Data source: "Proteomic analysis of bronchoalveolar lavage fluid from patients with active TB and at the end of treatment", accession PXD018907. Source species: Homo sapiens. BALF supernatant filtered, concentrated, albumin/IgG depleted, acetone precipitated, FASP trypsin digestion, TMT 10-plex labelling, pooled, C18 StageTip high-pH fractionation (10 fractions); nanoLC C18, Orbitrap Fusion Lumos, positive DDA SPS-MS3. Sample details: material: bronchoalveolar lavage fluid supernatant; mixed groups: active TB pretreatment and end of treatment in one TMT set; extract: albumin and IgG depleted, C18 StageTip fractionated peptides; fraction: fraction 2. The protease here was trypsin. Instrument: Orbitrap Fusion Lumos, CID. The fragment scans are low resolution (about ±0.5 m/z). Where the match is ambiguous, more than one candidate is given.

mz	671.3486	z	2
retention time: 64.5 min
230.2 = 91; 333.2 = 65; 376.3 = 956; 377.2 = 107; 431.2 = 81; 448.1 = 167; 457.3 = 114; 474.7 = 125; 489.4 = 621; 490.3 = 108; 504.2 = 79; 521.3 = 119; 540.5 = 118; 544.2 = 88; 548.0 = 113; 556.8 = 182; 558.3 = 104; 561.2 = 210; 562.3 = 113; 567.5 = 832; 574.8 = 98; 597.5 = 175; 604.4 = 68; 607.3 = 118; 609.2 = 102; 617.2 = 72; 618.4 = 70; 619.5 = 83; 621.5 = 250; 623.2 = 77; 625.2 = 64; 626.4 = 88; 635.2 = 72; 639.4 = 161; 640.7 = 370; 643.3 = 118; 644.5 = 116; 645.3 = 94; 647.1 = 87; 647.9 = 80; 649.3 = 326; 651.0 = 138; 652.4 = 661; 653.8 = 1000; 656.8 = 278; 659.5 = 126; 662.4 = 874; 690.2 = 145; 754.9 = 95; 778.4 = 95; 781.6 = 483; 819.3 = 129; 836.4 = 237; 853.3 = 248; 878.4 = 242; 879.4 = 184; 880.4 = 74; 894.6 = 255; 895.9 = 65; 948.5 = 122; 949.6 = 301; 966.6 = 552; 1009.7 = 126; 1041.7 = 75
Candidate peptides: {"DNAM[+15.9949]LEYLK[+229.1629]": "99%"}
Molecular formula: C56[13C]4H97N12[15N]O19S | Calculated mass: 1340.6849 Da | Precursor error: -1.7 ppm | Intensity explained: 41% | Bonds covered: 7 of 8 | Protein match: Ezrin (EZR, P15311) | Organism: Homo sapiens
Fragment assignments: 230.2: b2+ | 376.3: y1+ | 377.2: y1+ 13C | 431.2: b4-NH3+ | 448.1: b4+ | 489.4: y2+ | 490.3: y2+ 13C | 521.3: y6++ | 544.2: b5-NH3+ | 556.8: y7++ | 561.2: b5+ | 652.4: y3+ | 662.4: precursor-H2O++ | 690.2: b6+ | 781.6: y4+ | 853.3: b7+ | 894.6: y5+ | 948.5: b8-H2O+ | 1041.7: y6+